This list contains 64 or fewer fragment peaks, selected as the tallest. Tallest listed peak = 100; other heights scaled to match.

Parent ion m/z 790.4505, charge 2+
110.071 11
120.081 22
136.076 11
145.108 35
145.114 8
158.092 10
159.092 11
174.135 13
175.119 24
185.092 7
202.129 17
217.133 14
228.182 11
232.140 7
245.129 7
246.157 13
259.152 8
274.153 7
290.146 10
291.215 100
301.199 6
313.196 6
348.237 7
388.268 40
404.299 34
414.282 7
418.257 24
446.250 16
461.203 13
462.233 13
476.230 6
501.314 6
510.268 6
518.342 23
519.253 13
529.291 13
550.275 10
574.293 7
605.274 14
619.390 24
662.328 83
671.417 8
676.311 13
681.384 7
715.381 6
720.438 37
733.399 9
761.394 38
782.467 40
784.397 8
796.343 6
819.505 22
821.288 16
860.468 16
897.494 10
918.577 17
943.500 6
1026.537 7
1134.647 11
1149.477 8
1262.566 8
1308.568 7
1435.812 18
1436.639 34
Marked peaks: y1 +K[+144.1021] 291.215, y2 +L 404.299, y3 +N 518.342, y4 +T 619.390, y5 +T 720.438, y6 +V 819.505, y7 +V 918.577, y9 +TD 1134.647, b1 +[+144.1021]-G 202.129, b3 +PF 446.250, b5 +TD 662.328, b6 +V 761.394, b7 +V 860.468, y3-NH3 501.314, b4-H2O 529.291, b8-H2O 943.500, a1 174.135, a3 418.257, a6 733.399, internal PF-CO 217.133, internal PF 245.129, internal PFTD 461.203, Imm-F 120.081, whole tag 145.108
Best candidate: [+144.1021]-GPFTDVVTTNLK[+144.1021] - very high, 99%
Mods: an iTRAQ 4-plex tag on the N-terminus and an iTRAQ 4-plex tag on K12 | Molecular formula: C66[13C]6H118N16[15N]2O21 | Error: +0.2 ppm | Share of listed intensity explained: 56% | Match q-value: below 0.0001 | Observed mass: 1578.886 Da

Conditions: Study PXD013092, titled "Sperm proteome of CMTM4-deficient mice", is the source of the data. Taxon: Mus musculus. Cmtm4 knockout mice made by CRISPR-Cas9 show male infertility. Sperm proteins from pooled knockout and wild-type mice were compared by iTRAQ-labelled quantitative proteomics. The sample: material: sperm; itraq mix: Cmtm4 knockout and wild type. Protein cleavage by trypsin. The instrument used was Q Exactive.